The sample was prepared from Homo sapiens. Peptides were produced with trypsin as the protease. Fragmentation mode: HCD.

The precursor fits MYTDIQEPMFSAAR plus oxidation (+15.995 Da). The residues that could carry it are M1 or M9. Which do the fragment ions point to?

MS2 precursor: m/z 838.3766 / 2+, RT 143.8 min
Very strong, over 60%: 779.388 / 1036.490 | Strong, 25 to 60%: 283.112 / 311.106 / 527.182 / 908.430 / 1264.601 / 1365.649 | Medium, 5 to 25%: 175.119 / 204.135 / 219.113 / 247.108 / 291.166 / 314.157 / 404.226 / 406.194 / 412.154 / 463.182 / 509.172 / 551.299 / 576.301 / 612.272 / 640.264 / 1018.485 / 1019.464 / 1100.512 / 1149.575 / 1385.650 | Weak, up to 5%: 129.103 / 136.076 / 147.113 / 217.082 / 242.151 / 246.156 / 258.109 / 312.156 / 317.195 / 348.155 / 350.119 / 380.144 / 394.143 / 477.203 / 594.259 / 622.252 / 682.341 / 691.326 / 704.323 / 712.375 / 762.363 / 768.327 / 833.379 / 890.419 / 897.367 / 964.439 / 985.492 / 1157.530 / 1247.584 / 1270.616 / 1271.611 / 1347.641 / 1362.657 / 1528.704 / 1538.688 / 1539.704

The ion evidence from b2 at 311.106, y7 at 779.388 and y9 at 1036.490 matches a modified M1 and not a modification on M9. The modification is on M1: M[+15.9949]YTDIQEPMFSAAR.

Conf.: 0.99
Peak assignments:
136.076 Imm-Y
175.119 y1
217.082 internal-TD
242.151 internal-IQ
246.156 y2
247.108 b2-CH4SO
258.109 internal-QE
283.112 a2
311.106 b2
317.195 y3
348.155 b3-CH4SO
380.144 internal-YTD
394.143 b3-H2O
404.226 y4
412.154 b3
463.182 b4-CH4SO
509.172 b4-H2O
527.182 b4
551.299 y5
612.272 a5
622.252 b5-H2O
640.264 b5
682.341 y6
704.323 b6-CH4SO
762.363 y7-NH3
768.327 b6
779.388 y7
890.419 y8-H2O
897.367 b7
908.430 y8
1018.485 y9-H2O
1019.464 y9-NH3
1036.490 y9
1149.575 y10
1247.584 y11-NH3
1264.601 y11
1347.641 y12-H2O
1365.649 y12
1528.704 y13